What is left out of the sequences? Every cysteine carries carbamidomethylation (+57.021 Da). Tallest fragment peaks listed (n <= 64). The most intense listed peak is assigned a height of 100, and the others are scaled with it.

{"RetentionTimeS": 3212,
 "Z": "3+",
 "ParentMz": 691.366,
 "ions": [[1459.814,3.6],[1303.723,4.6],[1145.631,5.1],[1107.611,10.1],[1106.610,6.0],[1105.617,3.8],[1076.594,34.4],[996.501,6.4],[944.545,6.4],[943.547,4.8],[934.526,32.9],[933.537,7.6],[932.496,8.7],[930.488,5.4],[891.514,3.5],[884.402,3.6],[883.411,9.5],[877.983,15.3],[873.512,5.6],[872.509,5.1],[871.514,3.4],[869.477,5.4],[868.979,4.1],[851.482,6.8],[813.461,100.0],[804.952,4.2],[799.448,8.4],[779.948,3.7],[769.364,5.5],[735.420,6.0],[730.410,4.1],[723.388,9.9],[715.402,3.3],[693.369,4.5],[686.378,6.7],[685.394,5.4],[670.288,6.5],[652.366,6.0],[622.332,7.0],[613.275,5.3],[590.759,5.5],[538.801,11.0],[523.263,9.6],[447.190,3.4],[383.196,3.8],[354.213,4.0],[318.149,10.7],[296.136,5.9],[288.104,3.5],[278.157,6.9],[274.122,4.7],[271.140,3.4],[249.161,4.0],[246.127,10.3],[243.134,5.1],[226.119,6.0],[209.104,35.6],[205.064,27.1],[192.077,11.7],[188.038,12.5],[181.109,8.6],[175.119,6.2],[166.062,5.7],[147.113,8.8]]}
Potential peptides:
1. AHSSMVGVNLPQKAGGFLMK (prob. 99%)
Mods: none
Calculated mass: 2071.0707 Da
Explained intensity: 34%
Cleavages seen: 11 of 19
Protein match: Phosphoglycerate kinase 1 (PGK1, P00558)
Species: Homo sapiens
Peak identities: 147.11 = y(1), 278.16 = y(2), 723.39 = y(7), 851.48 = y(8), 1076.59 = y(10), 538.80 = y(10)(2+), 1303.72 = y(12), 652.37 = y(12)(2+), 1459.81 = y(14), 730.41 = y(14)(2+), 779.95 = y(15)(2+), 932.50 = y(18)(2+), 209.10 = b(2), 296.14 = b(3), 613.28 = b(6), 769.36 = b(8), 883.41 = b(9), 996.50 = b(10), 181.11 = a(2), 271.14 = int GVN, 318.15 = int SMV, 354.21 = int PQK

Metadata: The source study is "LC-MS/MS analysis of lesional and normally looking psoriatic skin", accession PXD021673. The sample originates from Homo sapiens. The sample: material: healthy skin; clinical group: healthy volunteer. Protease used: trypsin. Mass spectrometer: Q Exactive. Fragmentation method: HCD.